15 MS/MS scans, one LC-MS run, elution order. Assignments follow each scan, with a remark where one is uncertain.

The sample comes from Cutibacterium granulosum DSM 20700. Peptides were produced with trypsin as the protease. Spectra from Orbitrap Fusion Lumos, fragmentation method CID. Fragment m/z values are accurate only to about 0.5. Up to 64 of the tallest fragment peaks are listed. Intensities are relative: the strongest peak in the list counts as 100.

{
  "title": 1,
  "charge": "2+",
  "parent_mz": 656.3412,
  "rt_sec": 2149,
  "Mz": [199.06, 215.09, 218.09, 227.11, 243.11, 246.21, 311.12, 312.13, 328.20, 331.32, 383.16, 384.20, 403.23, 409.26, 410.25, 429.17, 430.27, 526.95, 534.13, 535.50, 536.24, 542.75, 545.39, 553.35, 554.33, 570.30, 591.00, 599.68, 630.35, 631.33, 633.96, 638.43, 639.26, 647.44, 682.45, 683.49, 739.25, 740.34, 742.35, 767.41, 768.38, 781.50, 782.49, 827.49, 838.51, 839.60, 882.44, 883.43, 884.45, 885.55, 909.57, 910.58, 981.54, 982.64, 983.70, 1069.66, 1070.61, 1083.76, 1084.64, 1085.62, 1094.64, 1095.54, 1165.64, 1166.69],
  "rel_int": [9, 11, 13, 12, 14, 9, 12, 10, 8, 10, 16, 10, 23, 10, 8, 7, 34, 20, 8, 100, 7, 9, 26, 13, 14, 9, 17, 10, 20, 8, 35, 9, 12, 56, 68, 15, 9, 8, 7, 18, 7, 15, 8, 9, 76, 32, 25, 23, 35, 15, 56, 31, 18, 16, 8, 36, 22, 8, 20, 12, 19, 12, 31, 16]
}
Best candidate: LEC[+57.0215]AGVHDVLAK
Chance of being right: 99%
Formula: C56H94N16O18S | Intensity explained: 64% | Taxon: Cutibacterium granulosum | Residues whose order the peaks leave open: L1-E2
Fragment annotation:
218.09 y2
331.32 y3
430.27 y4
545.39 y5
682.45 y6
781.50 y7
838.51 y8
909.57 y9
1069.66 y10
535.50 y10++
243.11 b2
403.23 b3
630.35 b6
767.41 b7
882.44 b8
981.54 b9
1094.64 b10
1165.64 b11
647.44 precursor-H2O++
631.33 b6 13C
683.49 y6 13C
768.38 b7 13C
782.49 y7 13C
839.60 y8 13C
910.58 y9 13C
1070.61 y10 13C
1095.54 b10 13C
1166.69 b11 13C

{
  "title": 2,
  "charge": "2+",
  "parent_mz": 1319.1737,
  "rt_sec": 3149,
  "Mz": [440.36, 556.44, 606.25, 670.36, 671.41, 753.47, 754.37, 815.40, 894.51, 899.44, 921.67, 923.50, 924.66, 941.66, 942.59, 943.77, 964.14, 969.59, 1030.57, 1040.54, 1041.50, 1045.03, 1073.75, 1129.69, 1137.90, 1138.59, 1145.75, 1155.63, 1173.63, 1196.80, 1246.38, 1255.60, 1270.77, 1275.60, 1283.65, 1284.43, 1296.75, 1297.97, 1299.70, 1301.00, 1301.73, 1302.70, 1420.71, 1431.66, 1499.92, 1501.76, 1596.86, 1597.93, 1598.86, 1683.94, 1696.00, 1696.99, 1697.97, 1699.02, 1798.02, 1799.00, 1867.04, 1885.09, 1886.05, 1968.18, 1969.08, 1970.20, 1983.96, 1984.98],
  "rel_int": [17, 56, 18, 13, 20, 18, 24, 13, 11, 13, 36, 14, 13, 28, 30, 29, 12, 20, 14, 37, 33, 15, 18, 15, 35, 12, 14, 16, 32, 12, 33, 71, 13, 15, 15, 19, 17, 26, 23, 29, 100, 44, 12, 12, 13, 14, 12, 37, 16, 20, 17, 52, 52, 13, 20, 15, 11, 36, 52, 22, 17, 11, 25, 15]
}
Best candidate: KHSGLMVSTPVSAAMVAALDDDGHVK with an M+1 precursor
Chance of being right: 90%
Formula: C112H186N32O37S2 | Intensity explained: 21% | Taxon: Cutibacterium granulosum | Residues whose order the peaks leave open: K1-V7, P10-V11, S12-A13, M15-V16, A18-D20, G23-K26
Fragment annotation:
440.36 y4
670.36 y6
969.59 y9
1040.54 y10
1270.77 y12
671.41 y13++
1499.92 y15
1696.00 y17
899.44 y18++
942.59 y19++
753.47 b7
941.66 b9
1137.90 b11
1596.86 b16
1867.04 y19-NH3
923.50 b9-H2O
1196.80 a12

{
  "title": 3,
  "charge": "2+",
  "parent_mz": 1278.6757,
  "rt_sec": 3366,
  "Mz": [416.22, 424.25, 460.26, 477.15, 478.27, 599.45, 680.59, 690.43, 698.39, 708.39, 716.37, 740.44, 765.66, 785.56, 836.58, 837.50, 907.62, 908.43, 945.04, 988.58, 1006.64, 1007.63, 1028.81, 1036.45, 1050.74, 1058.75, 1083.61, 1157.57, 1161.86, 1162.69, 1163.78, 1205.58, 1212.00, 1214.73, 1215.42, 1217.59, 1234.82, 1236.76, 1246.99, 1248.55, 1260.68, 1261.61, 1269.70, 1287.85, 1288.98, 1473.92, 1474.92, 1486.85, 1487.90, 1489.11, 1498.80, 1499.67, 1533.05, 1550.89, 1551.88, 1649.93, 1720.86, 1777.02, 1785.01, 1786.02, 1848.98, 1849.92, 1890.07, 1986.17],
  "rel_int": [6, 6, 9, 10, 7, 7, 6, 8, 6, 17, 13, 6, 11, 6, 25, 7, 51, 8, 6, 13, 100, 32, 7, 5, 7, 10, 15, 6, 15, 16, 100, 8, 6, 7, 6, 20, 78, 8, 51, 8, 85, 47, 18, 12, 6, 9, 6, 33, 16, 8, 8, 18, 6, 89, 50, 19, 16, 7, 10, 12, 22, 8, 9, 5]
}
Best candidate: IVSSIAHGAAVPLAWSSEINTAM[+15.9949]SK
Chance of being right: 90%
Formula: C112H182N30O36S | Intensity explained: 53% | Taxon: Cutibacterium granulosum | Residues whose order the peaks leave open: I1-H7, P12-A14, S16-E18, N20-K25
Fragment annotation:
1083.61 y10
1269.70 y11
1550.89 y14
1649.93 y15
1720.86 y16
1848.98 y18
708.39 b7
765.66 b8
836.58 b9
907.62 b10
1006.64 b11
1287.85 b14
1473.92 b15
1777.02 b18
1890.07 b19
1163.78 y23-H2O++
690.43 b7-H2O
988.58 b11-H2O
680.59 a7
1533.05 a16
837.50 b9 13C
908.43 b10 13C
1007.63 b11 13C
1288.98 b14 13C
1474.92 b15 13C
1551.88 y14 13C
1849.92 y18 13C

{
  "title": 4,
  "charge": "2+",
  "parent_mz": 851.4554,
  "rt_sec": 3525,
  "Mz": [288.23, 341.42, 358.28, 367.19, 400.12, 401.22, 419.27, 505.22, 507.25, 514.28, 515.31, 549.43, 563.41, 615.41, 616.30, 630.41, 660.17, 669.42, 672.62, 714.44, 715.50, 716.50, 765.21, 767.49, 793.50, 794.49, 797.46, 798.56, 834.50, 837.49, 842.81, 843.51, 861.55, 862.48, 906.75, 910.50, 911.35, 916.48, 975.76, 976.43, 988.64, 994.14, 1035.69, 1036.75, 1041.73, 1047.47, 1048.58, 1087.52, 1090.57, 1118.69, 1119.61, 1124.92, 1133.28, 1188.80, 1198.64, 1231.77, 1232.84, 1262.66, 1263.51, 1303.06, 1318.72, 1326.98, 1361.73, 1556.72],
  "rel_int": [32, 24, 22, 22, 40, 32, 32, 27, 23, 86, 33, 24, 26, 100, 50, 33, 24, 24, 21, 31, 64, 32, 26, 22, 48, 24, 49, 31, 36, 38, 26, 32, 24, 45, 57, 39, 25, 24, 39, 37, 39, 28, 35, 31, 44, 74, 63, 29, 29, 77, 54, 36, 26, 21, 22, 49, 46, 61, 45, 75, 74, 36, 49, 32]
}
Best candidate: VQIVGDDLFVTN[+0.9840]PQR
Chance of being right: 65%
Fragment annotation:
400.12 y3
715.50 y6
862.48 y7
975.76 y8
1090.57 y9
1262.66 y11
1361.73 y12
341.42 b3
672.62 y12-H2O++
842.81 precursor-H2O++
716.50 y6 13C
1263.51 y11 13C

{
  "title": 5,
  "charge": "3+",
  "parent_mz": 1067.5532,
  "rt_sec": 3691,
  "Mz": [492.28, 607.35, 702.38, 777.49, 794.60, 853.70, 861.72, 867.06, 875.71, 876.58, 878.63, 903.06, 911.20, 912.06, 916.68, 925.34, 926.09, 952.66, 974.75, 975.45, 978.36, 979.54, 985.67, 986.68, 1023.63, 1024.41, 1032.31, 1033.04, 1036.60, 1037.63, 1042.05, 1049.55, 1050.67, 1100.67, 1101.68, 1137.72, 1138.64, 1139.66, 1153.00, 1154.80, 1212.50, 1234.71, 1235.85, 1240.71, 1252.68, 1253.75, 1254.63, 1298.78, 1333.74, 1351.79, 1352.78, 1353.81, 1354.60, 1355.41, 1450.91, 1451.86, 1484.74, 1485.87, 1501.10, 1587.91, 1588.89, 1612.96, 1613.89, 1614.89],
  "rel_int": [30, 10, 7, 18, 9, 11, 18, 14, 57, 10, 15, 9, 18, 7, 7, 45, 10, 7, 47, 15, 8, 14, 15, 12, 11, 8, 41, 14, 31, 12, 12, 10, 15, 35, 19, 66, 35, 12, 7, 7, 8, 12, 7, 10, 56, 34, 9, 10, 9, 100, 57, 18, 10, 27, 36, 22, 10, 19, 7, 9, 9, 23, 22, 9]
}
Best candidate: SISITVIRDDQQQQHVVDTGTTGLDLFGR with an M+1 precursor
Chance of being right: 85%
Formula: C136H223N41O48 | Intensity explained: 73% | Taxon: Cutibacterium granulosum | Residues whose order the peaks leave open: S1-D9, L26-R29
Fragment annotation:
492.28 y4
607.35 y5
777.49 y7
878.63 y8
979.54 y9
1036.60 y10
1137.72 y11
1252.68 y12
1351.79 y13
1450.91 y14
1587.91 y15
794.60 y15++
1050.67 y19++
985.67 b9
1100.67 b10
1612.96 b14
875.71 b15++
925.34 b16++
974.75 b17++
1032.31 b18++
1212.50 b22++
1240.71 b23++
702.38 y6-H2O
1333.74 y13-H2O
1234.71 y12-H2O or y22-H2O++
1484.74 b27++ or b13
1037.63 y10 13C
1101.68 b10 13C
1138.64 y11 13C
1253.75 y12 13C
1352.78 y13 13C
1451.86 y14 13C
1588.89 y15 13C
1613.89 b14 13C

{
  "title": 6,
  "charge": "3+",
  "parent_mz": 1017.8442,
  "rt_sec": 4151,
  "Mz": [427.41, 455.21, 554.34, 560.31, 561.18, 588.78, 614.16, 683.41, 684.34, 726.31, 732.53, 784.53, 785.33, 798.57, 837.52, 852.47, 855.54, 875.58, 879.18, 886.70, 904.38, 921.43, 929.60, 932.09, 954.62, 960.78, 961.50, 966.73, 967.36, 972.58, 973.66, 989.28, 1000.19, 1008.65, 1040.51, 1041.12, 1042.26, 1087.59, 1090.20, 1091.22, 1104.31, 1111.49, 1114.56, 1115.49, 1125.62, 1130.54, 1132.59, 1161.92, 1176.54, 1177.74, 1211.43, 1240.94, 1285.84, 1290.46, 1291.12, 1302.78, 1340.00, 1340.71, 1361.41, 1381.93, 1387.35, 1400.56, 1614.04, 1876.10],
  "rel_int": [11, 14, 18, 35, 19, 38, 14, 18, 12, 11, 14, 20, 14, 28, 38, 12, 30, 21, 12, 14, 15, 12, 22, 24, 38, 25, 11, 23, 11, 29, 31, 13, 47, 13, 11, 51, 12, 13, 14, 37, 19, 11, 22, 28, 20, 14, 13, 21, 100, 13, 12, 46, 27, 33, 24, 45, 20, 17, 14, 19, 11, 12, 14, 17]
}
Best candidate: SGAGTVVETAVC[+57.0215]GLPTIYVPLPHGN[+0.9840]GEQAR
Chance of being right: 75%
Other contenders: SGAGTVVETAVC[+57.0215]GLPTIYVPLPHGNGEQ[+0.9840]AR (5%)
The fragments leave the site open.
Taxon: Cutibacterium granulosum
Fragment annotation for the first candidate:
560.31 y5
732.53 y7
966.73 y9
1176.54 y11
588.78 y11++
875.58 y16++
932.09 y17++
960.78 y18++
1040.51 y19++
1090.20 y20++
1125.62 y21++
1240.94 y23++
1290.46 y24++
989.28 y29+++
972.58 b11
1132.59 b12
1302.78 b14
1614.04 b17
1876.10 b19
852.47 y8-NH3
455.21 b6-H2O
554.34 b7-H2O
683.41 b8-H2O
855.54 b10-H2O
954.62 b11-H2O
1114.56 b12-H2O
798.57 b17-H2O++
929.60 b19-H2O++
784.53 b9-H2O or y22+++
1340.00 y25++ or b27++
1177.74 y11 13C

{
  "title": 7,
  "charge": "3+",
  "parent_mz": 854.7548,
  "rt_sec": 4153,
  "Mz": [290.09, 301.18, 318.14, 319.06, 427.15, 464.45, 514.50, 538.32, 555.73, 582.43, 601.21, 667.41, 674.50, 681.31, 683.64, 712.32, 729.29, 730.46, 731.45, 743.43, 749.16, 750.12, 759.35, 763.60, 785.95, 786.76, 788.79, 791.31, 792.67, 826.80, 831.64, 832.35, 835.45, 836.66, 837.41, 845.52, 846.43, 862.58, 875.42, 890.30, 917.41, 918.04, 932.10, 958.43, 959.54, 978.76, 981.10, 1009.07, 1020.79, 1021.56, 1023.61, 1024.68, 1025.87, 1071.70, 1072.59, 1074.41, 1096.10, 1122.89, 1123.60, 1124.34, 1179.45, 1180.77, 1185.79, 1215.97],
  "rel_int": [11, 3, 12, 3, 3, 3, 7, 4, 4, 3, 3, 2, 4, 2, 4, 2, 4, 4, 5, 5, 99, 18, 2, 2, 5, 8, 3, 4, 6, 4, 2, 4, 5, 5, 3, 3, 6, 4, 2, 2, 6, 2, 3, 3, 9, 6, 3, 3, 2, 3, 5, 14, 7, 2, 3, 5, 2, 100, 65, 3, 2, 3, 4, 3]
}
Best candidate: WMPVSQYVGGVEHATMHLLYSR with an M+1 precursor
Chance of being right: 90%
Formula: C116H173N31O31S2 | Intensity explained: 49% | Taxon: Cutibacterium granulosum | Residues whose order the peaks leave open: W1-M2, P3-V4, G9-L18, L19-R22
Fragment annotation:
538.32 y4
785.95 y14++
835.45 y15++
981.10 y17++
1024.68 y18++
1122.89 y20++
749.16 y20+++
318.14 b2
601.21 b5
729.29 b6
875.42 b7-NH3
290.09 a2

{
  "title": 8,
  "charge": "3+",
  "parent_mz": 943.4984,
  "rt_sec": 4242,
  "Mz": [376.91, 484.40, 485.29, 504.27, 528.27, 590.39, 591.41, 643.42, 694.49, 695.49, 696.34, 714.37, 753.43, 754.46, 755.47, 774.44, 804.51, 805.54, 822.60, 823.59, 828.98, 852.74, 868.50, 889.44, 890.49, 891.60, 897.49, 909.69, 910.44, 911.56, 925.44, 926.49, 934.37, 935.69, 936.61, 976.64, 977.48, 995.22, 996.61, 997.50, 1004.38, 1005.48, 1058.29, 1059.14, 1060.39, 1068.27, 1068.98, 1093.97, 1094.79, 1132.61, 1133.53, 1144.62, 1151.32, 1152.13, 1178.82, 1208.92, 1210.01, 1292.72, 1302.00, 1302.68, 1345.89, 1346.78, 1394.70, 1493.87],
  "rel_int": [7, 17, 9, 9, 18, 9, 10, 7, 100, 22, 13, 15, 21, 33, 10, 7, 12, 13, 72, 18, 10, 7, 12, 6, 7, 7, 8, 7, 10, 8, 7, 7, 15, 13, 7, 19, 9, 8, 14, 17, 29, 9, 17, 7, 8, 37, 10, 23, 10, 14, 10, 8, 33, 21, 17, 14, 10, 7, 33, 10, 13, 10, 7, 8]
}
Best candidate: ILWDN[+0.9840]AYGLHHLTDNEIQPLPVLR
Chance of being right: 95%
Formula: C130H198N34O37 | Intensity explained: 62% | Taxon: Cutibacterium granulosum | Residues whose order the peaks leave open: T13-D14, N15-E16, P19-L20, P21-R24
Fragment annotation:
484.40 y4
694.49 y6
822.60 y7
935.69 y8
1178.82 y10
1394.70 y12
754.46 y13++
891.60 y15++
976.64 y17++
1058.29 y18++
1093.97 y19++
1151.32 y20++
1208.92 y21++
1302.00 y22++
528.27 b4
643.42 b5
714.37 b6
934.37 b8
1004.38 b17++
1068.27 b18++
804.51 y7-H2O
805.54 y7-NH3
1292.72 y22-H2O++
995.22 b17-H2O++
695.49 y6 13C
823.59 y7 13C
936.61 y8 13C

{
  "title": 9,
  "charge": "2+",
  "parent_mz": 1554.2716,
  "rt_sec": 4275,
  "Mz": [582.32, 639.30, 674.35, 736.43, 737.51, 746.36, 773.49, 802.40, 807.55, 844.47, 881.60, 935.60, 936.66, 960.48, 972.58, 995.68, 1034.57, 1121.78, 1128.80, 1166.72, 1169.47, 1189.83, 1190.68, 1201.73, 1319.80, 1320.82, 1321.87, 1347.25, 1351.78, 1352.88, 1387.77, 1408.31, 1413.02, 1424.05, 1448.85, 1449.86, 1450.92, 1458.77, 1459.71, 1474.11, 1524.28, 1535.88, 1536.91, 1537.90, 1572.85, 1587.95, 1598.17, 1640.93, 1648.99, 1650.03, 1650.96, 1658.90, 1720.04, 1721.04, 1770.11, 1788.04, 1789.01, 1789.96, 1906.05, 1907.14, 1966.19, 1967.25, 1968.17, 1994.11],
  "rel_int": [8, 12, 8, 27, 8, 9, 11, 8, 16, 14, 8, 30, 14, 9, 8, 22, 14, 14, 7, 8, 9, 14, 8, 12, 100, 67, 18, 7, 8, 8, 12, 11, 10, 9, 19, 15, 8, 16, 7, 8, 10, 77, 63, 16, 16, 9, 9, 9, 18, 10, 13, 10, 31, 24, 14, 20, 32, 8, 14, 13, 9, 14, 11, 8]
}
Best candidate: APVVFC[+57.0215]AVN[+0.9840]NQWAISEPTSVQAPTSLYR with an M+1 precursor
Chance of being right: 75%
Other contenders: APVVFC[+57.0215]AVNNQ[+0.9840]WAISEPTSVQAPTSLYR with an M+1 precursor (15%)
Fragment annotation for the first candidate:
639.30 y5
736.43 y6
807.55 y7
935.60 y8
1034.57 y9
1121.78 y10
1319.80 y12
1448.85 y13
1535.88 y14
1648.99 y15
1720.04 y16
1906.05 y17
674.35 b6
844.47 b8
1201.73 b11
1387.77 b12
1458.77 b13
1658.90 b15
1788.04 b16
1640.93 b15-H2O
737.51 y6 13C
936.66 y8 13C
1320.82 y12 13C
1449.86 y13 13C
1459.71 b13 13C
1536.91 y14 13C
1650.03 y15 13C
1721.04 y16 13C
1907.14 y17 13C

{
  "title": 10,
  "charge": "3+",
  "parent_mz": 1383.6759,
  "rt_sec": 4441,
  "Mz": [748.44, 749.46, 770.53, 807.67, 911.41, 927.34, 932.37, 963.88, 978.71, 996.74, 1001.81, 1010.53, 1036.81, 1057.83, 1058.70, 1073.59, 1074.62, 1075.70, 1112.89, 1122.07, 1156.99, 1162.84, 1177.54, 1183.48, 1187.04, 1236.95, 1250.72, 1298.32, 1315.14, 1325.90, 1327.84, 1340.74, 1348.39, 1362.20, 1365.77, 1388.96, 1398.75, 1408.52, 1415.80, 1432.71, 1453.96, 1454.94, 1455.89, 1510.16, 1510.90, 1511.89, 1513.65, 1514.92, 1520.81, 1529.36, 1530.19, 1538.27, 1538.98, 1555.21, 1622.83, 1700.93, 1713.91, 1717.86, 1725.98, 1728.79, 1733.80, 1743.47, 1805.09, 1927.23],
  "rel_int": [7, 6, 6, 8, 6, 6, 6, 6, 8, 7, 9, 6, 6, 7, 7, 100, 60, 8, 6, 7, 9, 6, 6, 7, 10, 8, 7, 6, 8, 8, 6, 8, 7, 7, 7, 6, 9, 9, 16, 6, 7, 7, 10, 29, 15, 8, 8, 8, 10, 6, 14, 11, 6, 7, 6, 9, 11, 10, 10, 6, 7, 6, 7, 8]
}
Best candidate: AGLAQ[+0.9840]HLSTVGFDLVGYGC[+57.0215]TTC[+57.0215]IGNTGPLIPEVSTAINDK with an M+1 precursor
Chance of being right: 80%
Other contenders: AGLAQHLSTVGFDLVGYGC[+57.0215]TTC[+57.0215]IGN[+0.9840]TGPLIPEVSTAINDK with an M+1 precursor (5%)
Taxon: Cutibacterium granulosum
Fragment annotation for the first candidate:
748.44 y7
1073.59 y10
1453.96 y14
1725.98 y17
1036.81 b11
1510.90 b15
1348.39 b26++
1538.27 b30++
1700.93 b33++
1713.91 b17-NH3
1529.36 b30-H2O++
1074.62 y10 13C
1454.94 y14 13C
1511.89 b15 13C

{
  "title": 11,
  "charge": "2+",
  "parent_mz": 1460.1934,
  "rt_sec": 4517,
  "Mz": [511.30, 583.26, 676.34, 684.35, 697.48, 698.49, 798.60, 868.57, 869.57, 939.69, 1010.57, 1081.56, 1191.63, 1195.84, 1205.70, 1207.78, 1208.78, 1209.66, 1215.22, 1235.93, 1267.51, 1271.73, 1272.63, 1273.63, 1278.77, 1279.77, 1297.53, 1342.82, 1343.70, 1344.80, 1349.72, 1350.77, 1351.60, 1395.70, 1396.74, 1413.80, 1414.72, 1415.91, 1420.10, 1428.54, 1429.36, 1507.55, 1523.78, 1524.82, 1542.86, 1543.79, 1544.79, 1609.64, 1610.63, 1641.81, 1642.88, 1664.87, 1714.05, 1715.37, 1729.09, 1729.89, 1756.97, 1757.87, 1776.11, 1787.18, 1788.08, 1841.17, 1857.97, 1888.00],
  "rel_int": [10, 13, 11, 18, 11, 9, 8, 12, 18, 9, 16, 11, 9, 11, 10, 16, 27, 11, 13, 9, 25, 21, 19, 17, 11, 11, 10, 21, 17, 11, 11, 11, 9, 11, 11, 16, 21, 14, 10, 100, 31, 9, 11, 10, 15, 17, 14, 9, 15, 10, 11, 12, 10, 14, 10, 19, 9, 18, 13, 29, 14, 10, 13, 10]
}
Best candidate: SLADAAWAEFQ[+0.9840]SVEAAGGM[+15.9949]AAALTGDHVR
Chance of being right: 65%
Other contenders: SLADAAWAEFQSVEAAGGM[+15.9949]AAALTGDHVR with an M+1 precursor (30%)
Deamidation and a 13C precursor both add about 1 Da.
Fragment annotation for the first candidate:
583.26 y5
684.35 y6
868.57 y8
939.69 y9
1010.57 y10
1271.73 y13
1342.82 y14
1413.80 y15
1542.86 y16
1641.81 y17
1857.97 y19
1191.63 b11
1278.77 b12
1396.74 y15-NH3
511.30 b6-H2O
697.48 b7-H2O
1349.72 a13
1272.63 y13 13C
1343.70 y14 13C
1543.79 y16 13C
1642.88 y17 13C

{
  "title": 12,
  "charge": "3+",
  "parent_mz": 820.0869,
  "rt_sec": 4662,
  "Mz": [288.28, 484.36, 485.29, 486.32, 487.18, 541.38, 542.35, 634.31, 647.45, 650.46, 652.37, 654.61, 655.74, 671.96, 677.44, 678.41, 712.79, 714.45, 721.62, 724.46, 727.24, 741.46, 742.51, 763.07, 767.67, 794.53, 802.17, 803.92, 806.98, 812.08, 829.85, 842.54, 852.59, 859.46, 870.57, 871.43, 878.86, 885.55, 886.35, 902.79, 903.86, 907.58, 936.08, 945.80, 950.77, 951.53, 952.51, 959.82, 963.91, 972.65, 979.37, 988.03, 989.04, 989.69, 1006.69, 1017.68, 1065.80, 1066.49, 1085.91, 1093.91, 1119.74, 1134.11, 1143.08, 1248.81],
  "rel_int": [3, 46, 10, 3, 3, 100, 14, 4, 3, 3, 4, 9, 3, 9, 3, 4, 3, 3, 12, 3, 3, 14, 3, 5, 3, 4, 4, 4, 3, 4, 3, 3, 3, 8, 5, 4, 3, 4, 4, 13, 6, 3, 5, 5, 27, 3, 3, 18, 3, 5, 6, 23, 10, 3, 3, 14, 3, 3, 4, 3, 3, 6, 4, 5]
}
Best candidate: PGEAEFHQAVFEVFESLGPVLR
Chance of being right: 90%
Formula: C114H168N28O33 | Intensity explained: 66% | Residues whose order the peaks leave open: P1-V10, F11-E12, G18-V20, L21-R22
Fragment annotation:
288.28 y2
541.38 y5
654.61 y6
741.46 y7
870.57 y8
1017.68 y9
1066.49 b10
671.96 b12++
721.62 b13++
859.46 b15++
902.79 b16++
959.82 b17++
852.59 y8-H2O
950.77 b17-H2O++
484.36 y4 or b5
988.03 b18++ or y17++
542.35 y5 13C
655.74 y6 13C
742.51 y7 13C
871.43 y8 13C

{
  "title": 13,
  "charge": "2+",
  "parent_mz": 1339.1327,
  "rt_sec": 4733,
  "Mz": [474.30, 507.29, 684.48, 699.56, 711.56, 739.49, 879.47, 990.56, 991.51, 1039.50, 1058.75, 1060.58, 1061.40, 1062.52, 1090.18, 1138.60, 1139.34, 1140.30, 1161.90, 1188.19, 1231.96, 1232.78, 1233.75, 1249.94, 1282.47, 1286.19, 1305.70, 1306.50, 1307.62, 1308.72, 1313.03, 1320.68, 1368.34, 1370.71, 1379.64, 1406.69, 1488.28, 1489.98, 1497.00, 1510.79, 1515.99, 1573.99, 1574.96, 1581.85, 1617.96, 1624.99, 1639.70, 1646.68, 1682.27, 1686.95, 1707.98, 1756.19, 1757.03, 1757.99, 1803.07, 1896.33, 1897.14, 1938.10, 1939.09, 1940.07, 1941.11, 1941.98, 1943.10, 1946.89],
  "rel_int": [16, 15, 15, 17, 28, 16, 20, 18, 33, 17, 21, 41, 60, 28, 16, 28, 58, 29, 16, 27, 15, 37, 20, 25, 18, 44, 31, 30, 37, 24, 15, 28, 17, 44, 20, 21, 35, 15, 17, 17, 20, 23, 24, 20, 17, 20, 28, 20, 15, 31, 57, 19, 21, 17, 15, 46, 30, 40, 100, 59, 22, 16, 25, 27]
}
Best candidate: EFAGEPVFLLGDFNAYGMEDPVMK with an M+1 precursor
Chance of being right: 30%
Fragment annotation:
474.30 y4
1686.95 y15
1946.89 y17
990.56 b9

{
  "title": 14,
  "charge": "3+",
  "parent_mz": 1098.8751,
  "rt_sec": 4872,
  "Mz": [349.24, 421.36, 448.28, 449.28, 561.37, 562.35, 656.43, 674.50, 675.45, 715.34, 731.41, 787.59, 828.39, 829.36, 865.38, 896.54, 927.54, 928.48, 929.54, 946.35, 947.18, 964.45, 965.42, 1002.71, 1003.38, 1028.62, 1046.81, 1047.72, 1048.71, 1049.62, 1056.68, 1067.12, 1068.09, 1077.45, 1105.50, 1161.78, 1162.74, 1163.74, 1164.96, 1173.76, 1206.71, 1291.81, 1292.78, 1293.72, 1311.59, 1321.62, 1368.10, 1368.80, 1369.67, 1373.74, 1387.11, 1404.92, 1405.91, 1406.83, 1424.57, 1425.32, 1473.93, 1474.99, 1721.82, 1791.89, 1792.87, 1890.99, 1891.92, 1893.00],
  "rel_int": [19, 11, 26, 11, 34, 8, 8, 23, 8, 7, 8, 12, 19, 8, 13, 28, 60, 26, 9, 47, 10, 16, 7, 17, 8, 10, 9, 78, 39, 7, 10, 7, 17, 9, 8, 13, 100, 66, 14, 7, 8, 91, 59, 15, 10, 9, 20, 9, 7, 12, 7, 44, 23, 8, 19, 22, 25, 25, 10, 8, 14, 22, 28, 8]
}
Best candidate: GYISPYFVTDTESMEAVLEDPYILIVN[+0.9840]SK
Chance of being right: 95%
Formula: C151H228N30O50S | Intensity explained: 77% | Taxon: Cutibacterium granulosum | Residues whose order the peaks leave open: G1-S4, P5-F7, D10-E12, S13-A16, P21-Y22, N27-K29
Fragment annotation:
349.24 y3
448.28 y4
561.37 y5
674.50 y6
787.59 y7
1047.72 y9
1162.74 y10
1291.81 y11
1404.92 y12
421.36 b4
828.39 b7
927.54 b8
1028.62 b9
1373.74 b12
1791.89 b16
896.54 b16++
1890.99 b17
946.35 b17++
1002.71 b18++
1067.12 b19++
1311.59 b23++
1368.10 b24++
1424.57 b25++
1473.93 b26++
656.43 y6-H2O
449.28 y4 13C
562.35 y5 13C
675.45 y6 13C
829.36 b7 13C
928.48 b8 13C
1048.71 y9 13C
1163.74 y10 13C
1292.78 y11 13C
1405.91 y12 13C
1891.92 b17 13C

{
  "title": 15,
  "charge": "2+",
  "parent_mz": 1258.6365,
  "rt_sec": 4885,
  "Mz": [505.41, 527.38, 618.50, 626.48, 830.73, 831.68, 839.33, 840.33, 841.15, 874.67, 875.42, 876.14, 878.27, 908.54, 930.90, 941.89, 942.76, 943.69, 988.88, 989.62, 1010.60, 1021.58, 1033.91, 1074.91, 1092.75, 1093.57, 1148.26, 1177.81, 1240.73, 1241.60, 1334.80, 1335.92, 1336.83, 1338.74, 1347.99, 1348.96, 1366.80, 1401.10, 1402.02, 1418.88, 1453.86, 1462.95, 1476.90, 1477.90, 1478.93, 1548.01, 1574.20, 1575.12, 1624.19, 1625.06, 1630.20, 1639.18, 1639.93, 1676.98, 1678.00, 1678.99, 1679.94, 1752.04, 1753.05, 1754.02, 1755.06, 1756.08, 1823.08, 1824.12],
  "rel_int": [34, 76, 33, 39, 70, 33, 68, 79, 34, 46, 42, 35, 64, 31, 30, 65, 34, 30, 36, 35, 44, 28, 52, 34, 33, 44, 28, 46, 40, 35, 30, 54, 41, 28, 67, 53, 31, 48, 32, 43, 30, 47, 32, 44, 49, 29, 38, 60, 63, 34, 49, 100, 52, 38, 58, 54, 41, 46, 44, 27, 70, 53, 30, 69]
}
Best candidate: MDTDMVAGM[+15.9949]EAGLFTVLVLSGITK with an M+1 precursor
Chance of being right: 70%
Other contenders: M[+15.9949]DTDMVAGMEAGLFTVLVLSGITK with an M+1 precursor (10%)
The fragments leave the site open.
Taxon: Cutibacterium granulosum
Fragment annotation for the first candidate:
505.41 y5
618.50 y6
830.73 y8
1177.81 y11
1347.99 y13
1418.88 y14
1548.01 y15
1752.04 y17
1823.08 y18
1338.74 b13
831.68 y8 13C
1348.96 y13 13C
1753.05 y17 13C